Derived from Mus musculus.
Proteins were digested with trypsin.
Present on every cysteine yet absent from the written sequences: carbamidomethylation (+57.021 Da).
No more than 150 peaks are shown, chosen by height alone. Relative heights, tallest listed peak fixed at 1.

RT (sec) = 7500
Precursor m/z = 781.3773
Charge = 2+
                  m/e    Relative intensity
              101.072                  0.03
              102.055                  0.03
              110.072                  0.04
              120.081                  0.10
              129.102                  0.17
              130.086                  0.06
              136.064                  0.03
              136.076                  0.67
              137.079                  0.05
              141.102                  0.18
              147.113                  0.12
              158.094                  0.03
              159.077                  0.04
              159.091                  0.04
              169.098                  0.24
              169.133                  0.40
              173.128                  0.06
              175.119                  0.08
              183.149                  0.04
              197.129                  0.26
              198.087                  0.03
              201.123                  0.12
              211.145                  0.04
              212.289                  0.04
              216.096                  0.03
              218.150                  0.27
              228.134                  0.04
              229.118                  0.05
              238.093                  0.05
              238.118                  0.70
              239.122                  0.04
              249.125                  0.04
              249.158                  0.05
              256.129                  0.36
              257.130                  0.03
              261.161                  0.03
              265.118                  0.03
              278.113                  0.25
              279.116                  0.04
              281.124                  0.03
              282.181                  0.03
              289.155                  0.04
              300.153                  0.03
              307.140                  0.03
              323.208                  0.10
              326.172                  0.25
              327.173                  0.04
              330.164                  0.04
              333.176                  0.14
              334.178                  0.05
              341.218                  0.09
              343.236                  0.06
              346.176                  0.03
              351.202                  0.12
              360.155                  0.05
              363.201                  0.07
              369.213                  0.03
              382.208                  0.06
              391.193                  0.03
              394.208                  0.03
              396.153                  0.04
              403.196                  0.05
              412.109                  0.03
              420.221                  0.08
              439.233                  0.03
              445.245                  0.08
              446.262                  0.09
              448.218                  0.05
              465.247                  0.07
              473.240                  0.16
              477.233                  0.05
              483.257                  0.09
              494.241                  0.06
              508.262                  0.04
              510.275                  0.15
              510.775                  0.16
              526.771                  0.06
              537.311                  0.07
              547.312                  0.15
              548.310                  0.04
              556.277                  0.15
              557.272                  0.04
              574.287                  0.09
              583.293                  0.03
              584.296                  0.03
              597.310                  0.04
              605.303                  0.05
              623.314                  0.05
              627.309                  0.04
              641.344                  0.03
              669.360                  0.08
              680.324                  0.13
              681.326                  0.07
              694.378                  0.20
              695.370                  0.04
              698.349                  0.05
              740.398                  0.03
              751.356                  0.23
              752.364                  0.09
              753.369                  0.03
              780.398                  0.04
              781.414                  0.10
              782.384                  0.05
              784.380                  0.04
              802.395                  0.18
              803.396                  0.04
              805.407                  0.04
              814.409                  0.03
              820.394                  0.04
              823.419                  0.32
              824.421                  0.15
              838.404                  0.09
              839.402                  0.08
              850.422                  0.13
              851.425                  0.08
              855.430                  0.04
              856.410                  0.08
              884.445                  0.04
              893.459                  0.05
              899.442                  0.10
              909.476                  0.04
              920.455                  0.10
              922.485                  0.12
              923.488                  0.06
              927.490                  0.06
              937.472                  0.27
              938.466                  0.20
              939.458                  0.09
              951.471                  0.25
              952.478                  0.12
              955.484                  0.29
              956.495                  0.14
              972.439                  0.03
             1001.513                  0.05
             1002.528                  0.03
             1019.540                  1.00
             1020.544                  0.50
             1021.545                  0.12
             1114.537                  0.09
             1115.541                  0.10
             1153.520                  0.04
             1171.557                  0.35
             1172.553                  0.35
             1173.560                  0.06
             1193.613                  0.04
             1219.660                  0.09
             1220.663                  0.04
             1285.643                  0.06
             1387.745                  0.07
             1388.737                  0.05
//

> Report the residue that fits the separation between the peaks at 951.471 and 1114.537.
Measured gap 163.066 versus residue mass 163.063: a match to tyrosine (Y).

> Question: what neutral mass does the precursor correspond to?
In daltons, 1560.740, from (m/z − 1.00728) × 2.

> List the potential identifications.
GGYLGYTVAWMTSR
Estimated probability: 99%

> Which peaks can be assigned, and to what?
y1	175.12
y3	363.20
y4	494.24
y5	680.32
y6	751.36
y7	850.42
y8	951.47
y9	1114.54
y10	1171.56
b3	278.11
b4	391.19
b5	448.22
y1-NH3	158.09
y3-NH3	346.18
a5	420.22
immonium Y	136.08
immonium W	159.09
immonium Y isotope	137.08
b3 isotope	279.12
y5 isotope	681.33
y6 isotope	752.36
y6 2nd isotope	753.37
y7 isotope	851.43
y8 isotope	952.48
y9 isotope	1115.54
y10 isotope	1172.55
y10 2nd isotope	1173.56
Probably co-isolated: ASGPGLNTTGVPASLPVEFTIDAK (3+), giving y1 147.11, b2 159.08, b3 216.10, y2 218.15, y3 333.18, y4 446.26, b6 483.26, y5 547.31, y6 694.38, b8 698.35, y7 823.42, y8 922.49, b11 955.48, y9 1019.54, y11 1219.66, y13 1387.75